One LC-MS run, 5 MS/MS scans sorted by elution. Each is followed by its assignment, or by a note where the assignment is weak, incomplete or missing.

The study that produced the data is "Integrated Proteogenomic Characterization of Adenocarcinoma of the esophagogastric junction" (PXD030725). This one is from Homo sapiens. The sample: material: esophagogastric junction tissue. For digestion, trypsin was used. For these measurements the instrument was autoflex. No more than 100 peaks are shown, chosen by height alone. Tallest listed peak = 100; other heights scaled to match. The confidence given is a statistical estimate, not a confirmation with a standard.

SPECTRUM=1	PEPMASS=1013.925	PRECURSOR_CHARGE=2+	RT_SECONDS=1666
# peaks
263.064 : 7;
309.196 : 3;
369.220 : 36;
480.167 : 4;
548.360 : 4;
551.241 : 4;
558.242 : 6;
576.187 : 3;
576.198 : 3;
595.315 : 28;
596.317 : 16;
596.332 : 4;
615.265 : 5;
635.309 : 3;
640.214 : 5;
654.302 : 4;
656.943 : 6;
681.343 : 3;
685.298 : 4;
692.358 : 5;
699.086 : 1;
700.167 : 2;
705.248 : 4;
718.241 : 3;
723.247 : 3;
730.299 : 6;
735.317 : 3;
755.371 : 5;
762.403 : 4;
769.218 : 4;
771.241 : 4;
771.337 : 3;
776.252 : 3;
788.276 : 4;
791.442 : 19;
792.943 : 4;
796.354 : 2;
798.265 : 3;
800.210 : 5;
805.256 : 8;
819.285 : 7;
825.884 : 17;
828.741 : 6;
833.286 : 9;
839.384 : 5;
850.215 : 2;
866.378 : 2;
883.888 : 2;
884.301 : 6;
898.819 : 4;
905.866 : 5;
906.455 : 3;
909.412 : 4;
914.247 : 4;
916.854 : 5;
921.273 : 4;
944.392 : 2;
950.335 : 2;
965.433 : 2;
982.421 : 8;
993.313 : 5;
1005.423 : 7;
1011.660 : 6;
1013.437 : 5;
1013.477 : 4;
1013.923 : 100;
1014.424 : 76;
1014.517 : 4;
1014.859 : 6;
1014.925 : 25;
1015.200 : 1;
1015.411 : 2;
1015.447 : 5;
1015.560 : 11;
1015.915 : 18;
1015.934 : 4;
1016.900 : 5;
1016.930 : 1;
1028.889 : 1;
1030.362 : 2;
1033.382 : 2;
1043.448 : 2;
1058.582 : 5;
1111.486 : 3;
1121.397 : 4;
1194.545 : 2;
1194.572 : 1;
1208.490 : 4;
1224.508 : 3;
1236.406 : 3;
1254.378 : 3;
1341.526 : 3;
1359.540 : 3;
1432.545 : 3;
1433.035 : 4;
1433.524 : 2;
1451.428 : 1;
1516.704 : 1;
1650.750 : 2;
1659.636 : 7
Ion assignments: none
Call: unassigned

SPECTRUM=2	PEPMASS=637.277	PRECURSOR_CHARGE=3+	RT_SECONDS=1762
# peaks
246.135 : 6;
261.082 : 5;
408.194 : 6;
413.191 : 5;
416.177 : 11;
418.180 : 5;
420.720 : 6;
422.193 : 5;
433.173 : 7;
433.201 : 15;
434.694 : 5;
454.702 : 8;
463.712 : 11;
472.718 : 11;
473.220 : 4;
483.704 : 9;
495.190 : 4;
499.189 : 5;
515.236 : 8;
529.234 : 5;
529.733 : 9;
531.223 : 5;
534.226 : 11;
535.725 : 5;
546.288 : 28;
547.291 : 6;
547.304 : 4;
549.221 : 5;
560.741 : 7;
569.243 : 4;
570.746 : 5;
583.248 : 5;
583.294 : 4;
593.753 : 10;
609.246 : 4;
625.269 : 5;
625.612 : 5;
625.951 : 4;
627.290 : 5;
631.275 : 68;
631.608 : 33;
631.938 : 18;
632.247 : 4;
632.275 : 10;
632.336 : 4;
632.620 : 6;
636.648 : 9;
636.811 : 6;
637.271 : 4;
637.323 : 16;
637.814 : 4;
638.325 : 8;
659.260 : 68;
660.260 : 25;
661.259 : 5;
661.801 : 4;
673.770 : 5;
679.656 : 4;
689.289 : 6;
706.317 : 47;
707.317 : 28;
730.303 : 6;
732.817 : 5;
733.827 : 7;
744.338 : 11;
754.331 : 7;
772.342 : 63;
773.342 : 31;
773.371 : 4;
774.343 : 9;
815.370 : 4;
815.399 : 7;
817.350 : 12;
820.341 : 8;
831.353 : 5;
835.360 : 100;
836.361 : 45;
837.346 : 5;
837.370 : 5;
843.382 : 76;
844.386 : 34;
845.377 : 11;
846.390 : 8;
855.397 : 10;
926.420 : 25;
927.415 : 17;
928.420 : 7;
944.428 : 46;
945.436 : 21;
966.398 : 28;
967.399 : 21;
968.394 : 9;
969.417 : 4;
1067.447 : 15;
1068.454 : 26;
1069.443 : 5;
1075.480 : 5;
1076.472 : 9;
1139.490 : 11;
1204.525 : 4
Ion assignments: y(4) 433.201, y(5) +I 546.288, y(6) +C[Carbamidomethyl] 706.317, y(7) +E 835.360, y(7)^2+ 418.180, y(8) +M 966.398, y(8)^2+ 483.704, y(9) +T 1067.447, y(9)^2+ 534.226, b(5) 659.260, b(6) +I 772.342, b(7) +A 843.382, b(7)^2+ 422.193, b(8) +T 944.428, b(8)^2+ 472.718, b(9) +M 1075.480, b(10) +E 1204.525, y(4)-17 416.177, y(6)-17 689.289, y(7)-18 817.350, y(10)-18^2+ 560.741, b(6)-18 754.331, b(7)-18^2+ 413.191, b(8)-18 926.420, b(8)-18^2+ 463.712, b(9)-18^2+ 529.234, b(10)-18^2+ 593.753, b(11)-18^2+ 673.770, b(12)-18^2+ 730.303, prec-18^3+ 631.275, internal-ATME 433.173, b(8)^2+ M+1 473.220, y(5) M+1 547.291, prec-18^3+ M+1 631.608, prec-18^3+ M+2 631.938, prec-18^3+ M+3 632.275, b(5) M+1 660.260, b(5) M+2 661.259, y(6) M+1 707.317, b(6) M+1 773.342, b(6) M+2 774.343, y(7) M+1 836.361, y(7) M+2 837.370, b(7) M+1 844.386, b(8)-18 M+1 927.415, b(8)-18 M+2 928.420, b(8) M+1 945.436, y(8) M+1 967.399, y(8) M+2 968.394
Call: EREDEIATMEC[Carbamidomethyl]INN[Deamidated]GK
Estimated probability: 85%
Lower-ranked matches: EREDEIATMEC[Carbamidomethyl]IN[Deamidated]NGK (prob. 15%)
These differ only in where the modification sits.
Modified residues: carbamidomethylation on C11 and deamidation on N14; Intensity explained: 76%; Order taken from the database: E1-E5, N13-K16

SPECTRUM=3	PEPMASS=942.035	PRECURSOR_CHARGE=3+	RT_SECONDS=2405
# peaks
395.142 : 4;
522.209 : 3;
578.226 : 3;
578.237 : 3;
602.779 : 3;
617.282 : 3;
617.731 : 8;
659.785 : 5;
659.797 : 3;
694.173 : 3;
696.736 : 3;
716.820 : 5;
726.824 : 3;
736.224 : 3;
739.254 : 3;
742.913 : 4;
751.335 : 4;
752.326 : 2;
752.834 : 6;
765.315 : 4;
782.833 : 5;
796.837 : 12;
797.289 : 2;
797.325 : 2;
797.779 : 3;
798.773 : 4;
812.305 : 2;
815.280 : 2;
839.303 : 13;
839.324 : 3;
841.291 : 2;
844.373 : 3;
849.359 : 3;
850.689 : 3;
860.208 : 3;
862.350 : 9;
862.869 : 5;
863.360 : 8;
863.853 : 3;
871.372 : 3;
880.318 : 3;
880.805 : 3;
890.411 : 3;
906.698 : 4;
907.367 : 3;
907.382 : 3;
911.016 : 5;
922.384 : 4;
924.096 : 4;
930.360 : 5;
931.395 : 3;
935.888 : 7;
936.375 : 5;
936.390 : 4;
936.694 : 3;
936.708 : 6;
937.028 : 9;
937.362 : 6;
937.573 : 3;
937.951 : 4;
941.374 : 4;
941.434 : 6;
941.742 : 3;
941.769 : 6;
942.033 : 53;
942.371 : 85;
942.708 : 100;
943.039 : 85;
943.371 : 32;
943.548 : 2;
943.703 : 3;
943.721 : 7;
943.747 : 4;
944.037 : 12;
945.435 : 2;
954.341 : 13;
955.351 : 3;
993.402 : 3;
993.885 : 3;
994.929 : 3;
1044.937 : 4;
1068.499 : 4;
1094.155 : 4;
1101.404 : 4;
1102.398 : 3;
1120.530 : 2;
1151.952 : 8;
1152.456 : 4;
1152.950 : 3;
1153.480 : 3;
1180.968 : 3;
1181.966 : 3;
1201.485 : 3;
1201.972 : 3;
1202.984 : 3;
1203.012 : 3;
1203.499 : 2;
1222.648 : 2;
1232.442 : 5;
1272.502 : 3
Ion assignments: y(4) 578.237, y(6) +TC[Carbamidomethyl] 839.303, y(7) +D 954.341, y(8) +F 1101.404, y(9) +M 1232.442, y(10)^2+ +C[Carbamidomethyl] 696.736, y(12)^2+ +SN 797.289, y(18)^2+ 1151.952, y(19)^2+ +V 1201.485, y(21)^2+ +AA 1272.502, b(5) 522.209, b(10) 1068.499, b(12)^2+ +YS 659.797, b(13)^2+ +N 716.820, b(14)^2+ +C[Carbamidomethyl] 796.837, b(15)^2+ +M 862.350, b(16)^2+ +F 935.888, b(17)^2+ +D 993.402, b(20)^2+ +TC[Carbamidomethyl]N 1180.968, prec-17^3+ 936.375, prec^3+ 942.033, b(16)^2+ M+1 936.390, prec-17^3+ M+1 936.708, prec^3+ M+1 942.371, prec^3+ M+2 942.708, prec^3+ M+3 943.039, y(7) M+1 955.351, y(8) M+1 1102.398, y(18)^2+ M+1 1152.456, y(18)^2+ M+2 1152.950
Call: C[Pyro-carbamidomethyl]HAAVKPGTYYSNC[Carbamidomethyl]MFDTC[Carbamidomethyl]NC[Carbamidomethyl]ER
Estimated probability: 70%
Lower-ranked matches: other (prob. 30%)

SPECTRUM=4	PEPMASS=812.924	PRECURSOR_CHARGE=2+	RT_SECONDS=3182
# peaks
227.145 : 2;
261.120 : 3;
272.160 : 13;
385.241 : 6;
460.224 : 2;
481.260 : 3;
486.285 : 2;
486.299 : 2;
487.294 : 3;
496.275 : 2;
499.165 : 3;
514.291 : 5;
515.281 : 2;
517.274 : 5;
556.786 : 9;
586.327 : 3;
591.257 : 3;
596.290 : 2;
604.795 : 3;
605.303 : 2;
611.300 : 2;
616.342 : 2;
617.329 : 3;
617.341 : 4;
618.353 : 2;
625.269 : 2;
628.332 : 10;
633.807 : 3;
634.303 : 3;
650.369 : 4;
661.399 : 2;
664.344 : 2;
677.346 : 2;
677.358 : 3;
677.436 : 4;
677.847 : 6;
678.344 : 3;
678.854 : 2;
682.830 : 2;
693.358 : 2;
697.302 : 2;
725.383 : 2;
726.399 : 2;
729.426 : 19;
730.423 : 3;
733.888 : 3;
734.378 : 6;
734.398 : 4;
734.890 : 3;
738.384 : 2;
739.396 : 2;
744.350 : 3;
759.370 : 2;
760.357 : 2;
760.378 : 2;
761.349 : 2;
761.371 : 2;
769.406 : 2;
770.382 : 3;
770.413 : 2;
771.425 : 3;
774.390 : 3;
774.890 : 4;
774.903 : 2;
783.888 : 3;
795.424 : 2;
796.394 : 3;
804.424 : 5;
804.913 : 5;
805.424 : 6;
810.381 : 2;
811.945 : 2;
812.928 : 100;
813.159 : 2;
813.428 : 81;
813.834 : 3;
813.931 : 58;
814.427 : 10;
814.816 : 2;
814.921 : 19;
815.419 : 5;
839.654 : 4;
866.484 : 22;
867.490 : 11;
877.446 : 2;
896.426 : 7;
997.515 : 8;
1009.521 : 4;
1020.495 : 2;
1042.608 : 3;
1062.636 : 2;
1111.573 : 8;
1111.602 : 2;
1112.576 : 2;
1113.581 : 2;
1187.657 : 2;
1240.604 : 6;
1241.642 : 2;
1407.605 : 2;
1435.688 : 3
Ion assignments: y(4) 487.294, y(5) +E 616.342, y(6) +I 729.426, y(7) +H 866.484, y(8) +M 997.515, y(9) +N 1111.573, y(10) +E 1240.604, y(11)^2+ +L 677.346, y(12)^2+ +L 733.888, y(13)^2+ +A 769.406, b(3) +SAL 272.160, b(4) +L 385.241, b(5) +E 514.291, b(6) +N 628.332, b(7) +M 759.370, b(8) +H 896.426, b(9) +I 1009.521, b(11)^2+ +EQ 633.807, y(12)-17^2+ 725.383, b(5)-18 496.275, b(6)-17 611.300, prec-17^2+ 804.424, prec^2+ 812.928, b(11)^2+ M+1 634.303, y(6) M+1 730.423, b(7) M+1 760.378, prec^2+ M+1 813.428, prec^2+ M+2 813.931, prec^2+ M+3 814.427, y(7) M+1 867.490, y(9) M+1 1112.576, y(9) M+2 1113.581
Call: SALLENMHIEQLAR
Estimated probability: 99%
Modified residues: none; Intensity explained: 66%; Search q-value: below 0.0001; Order taken from the database: L12-R14

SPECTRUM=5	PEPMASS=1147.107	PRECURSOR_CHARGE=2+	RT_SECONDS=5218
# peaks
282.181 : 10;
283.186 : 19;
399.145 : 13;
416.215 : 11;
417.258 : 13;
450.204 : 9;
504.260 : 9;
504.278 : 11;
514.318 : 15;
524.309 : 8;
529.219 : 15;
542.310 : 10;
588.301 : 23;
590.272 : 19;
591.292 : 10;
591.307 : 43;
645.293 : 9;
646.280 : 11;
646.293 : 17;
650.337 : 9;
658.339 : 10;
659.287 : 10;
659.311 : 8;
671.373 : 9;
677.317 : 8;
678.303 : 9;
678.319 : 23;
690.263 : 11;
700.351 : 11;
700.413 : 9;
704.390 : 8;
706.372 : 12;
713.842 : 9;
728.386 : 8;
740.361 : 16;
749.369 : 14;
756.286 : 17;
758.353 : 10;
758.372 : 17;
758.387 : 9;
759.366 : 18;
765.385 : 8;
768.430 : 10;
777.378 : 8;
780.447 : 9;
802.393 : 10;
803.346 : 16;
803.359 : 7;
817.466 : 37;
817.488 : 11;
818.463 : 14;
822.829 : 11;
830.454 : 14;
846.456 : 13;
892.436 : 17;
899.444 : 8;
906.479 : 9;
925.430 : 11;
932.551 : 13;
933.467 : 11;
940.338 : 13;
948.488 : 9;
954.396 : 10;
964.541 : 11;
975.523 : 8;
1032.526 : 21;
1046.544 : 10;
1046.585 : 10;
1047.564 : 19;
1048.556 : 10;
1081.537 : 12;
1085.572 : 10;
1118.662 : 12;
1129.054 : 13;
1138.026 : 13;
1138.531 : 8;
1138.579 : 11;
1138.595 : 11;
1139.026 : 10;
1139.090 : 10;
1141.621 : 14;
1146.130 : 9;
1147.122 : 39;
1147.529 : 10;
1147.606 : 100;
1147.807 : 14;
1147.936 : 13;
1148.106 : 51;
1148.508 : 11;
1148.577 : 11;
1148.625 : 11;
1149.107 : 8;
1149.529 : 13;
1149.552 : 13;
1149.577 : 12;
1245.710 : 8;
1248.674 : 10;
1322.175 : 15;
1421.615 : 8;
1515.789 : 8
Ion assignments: y(4) 504.278, y(5) +S 591.307, y(6) +L 704.390, y(7) +L 817.488, b(5) 542.310, b(8) +YNN 933.467, b(9) +I 1046.544, b(3)-18 282.181, b(5)-18 524.309, b(7)-17 802.393, a(5) 514.318, prec-17^2+ 1138.595, prec-17^2+ M+1 1139.090
Call: VSLLEYNNIEGMILLSELSR
Estimated probability: 85%
Lower-ranked matches: other (prob. 15%)
Modified residues: none; Intensity explained: 12%; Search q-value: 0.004; Order taken from the database: V1-E5, Y6-N8, E10-I13, E17-R20